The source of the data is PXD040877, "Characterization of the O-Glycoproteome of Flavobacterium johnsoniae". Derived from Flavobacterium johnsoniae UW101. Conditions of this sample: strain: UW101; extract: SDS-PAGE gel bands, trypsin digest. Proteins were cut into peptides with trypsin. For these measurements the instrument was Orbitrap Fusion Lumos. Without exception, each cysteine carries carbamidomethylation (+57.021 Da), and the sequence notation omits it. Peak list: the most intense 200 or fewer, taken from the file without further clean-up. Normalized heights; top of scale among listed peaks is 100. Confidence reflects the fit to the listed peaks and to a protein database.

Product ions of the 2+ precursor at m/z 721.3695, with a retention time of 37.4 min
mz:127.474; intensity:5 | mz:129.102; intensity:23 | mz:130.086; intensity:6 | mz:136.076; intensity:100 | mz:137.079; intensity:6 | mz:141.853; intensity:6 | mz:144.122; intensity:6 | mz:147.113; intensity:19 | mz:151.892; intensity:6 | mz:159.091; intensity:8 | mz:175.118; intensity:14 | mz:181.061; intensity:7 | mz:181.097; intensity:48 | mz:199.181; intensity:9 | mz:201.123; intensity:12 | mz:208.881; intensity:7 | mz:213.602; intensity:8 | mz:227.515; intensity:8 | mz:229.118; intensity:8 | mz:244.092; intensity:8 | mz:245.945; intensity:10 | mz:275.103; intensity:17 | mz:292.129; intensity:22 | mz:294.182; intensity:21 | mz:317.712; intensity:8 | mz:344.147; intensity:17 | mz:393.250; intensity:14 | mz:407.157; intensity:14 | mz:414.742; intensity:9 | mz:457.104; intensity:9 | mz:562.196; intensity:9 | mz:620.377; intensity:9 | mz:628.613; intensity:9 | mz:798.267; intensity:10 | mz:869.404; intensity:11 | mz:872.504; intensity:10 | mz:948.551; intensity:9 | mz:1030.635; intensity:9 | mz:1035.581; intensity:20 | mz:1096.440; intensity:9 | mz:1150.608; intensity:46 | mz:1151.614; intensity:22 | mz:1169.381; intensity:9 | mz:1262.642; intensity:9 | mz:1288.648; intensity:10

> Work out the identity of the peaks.
129.102 (y1-H2O) | 130.086 (y1-NH3) | 136.076 (immonium Y) | 137.079 (immonium Y isotope) | 147.113 (y1) | 244.092 (internal-QD) | 275.103 (b2-NH3) | 292.129 (b2) | 294.182 (y2) | 393.250 (y3) | 407.157 (b3) | 620.377 (y5) | 948.551 (y8) | 1035.581 (y9) | 1150.608 (y10) | 1151.614 (y10 isotope)

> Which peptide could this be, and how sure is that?
YQDSNTLNLVFK
Conf.: 99%

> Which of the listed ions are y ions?
y1, y2, y3, y5, y8, y9 and y10.

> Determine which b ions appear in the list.
b2 and b3.

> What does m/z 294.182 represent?
That peak, m/z 294.182, is y2: the last 2 residues (FK), charge 1+.

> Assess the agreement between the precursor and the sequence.
The m/z calculates to 721.3697, so the error is -0.3 ppm.